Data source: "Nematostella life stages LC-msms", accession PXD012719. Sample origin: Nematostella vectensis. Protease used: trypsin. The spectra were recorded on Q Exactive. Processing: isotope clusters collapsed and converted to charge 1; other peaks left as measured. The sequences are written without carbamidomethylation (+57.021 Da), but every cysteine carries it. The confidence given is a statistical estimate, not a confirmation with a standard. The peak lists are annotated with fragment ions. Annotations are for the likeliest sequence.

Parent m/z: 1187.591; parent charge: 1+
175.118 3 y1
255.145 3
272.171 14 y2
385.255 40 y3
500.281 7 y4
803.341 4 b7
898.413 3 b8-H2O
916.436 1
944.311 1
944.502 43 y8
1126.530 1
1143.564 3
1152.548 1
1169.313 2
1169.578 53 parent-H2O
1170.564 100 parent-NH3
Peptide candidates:
  QDLTTEDIPR, 0.99
Modified residues: none
Formula: C49H82N14O20
Share of listed intensity explained: 95%
From protein: Vitellogenin (NEMVEDRAFT_v1g205229, A7S177)
Position in protein: 394-403
Taxon: Nematostella vectensis
Observed mass: 1186.584 Da